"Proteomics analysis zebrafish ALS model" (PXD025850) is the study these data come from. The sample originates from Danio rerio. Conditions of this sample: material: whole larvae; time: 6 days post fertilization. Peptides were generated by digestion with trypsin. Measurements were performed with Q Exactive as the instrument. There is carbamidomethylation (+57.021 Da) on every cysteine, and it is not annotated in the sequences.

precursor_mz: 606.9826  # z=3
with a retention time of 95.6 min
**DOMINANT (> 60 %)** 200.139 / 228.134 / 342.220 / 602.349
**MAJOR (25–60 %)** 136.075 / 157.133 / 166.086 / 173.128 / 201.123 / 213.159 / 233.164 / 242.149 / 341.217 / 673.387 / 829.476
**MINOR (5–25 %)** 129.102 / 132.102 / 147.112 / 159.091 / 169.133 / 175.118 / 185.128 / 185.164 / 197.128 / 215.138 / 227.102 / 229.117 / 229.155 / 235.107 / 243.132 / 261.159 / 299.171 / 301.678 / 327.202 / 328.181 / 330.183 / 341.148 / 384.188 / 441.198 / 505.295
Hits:
1. AINPENGFFGVAPGTSLK (prob. 90%)
Molecular formula: C83H127N21O25
Theoretical neutral mass: 1817.9312 Da
Mass error: -2.9 ppm
Cleavages seen: 7 of 17
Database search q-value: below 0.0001
Organism: Danio rerio
Residues the ladder does not order: A1-I2, P4-F9, G10-V11, G14-L17
What each peak is: 147.112 is y1; 505.295 is y5; 602.349 is y6; 301.678 is y6^2+; 673.387 is y7; 829.476 is y9; 185.128 is b2; 299.171 is b3; 129.102 is y1-18; 157.133 is a2; 228.134 is int(GVA)